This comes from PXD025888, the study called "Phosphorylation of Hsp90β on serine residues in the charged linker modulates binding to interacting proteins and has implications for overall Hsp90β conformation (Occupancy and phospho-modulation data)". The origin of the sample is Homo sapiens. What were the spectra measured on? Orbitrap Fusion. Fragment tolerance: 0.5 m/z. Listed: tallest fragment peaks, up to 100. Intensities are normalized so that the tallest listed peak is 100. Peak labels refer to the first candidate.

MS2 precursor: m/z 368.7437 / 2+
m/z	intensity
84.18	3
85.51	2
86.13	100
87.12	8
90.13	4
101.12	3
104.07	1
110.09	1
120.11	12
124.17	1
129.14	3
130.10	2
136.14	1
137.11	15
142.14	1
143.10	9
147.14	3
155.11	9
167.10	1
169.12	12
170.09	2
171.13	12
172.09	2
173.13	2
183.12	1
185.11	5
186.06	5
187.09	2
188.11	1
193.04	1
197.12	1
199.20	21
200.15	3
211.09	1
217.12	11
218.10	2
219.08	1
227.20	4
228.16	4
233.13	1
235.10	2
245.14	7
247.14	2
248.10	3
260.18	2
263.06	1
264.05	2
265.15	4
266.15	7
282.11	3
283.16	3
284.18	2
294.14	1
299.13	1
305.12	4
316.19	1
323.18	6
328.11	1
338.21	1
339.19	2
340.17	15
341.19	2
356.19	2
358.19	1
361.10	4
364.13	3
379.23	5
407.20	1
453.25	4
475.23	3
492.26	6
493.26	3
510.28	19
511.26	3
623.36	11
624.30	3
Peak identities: 137.11 = y1-H2O, 155.11 = y1, 199.20 = a2, 265.15 = y2-H2O, 283.16 = y2, 284.18 = b3, 323.18 = y3-NH3, 340.17 = y3, 379.23 = b4-H2O, 453.25 = y4, 492.26 = y5-H2O, 510.28 = y5, 511.26 = y5 isotope, 623.36 = y6, 624.30 = y6 isotope
Call: LLGLGQK[+8.0142], probability 0.99
Modifications: a heavy SILAC label on K7
Chemical formula: C27[13C]6H61N7[15N]2O9
Calculated mass: 735.4734 Da
Bond coverage: 6 of 6
Neutral mass: 735.473 Da
Residues whose order the peaks leave open: none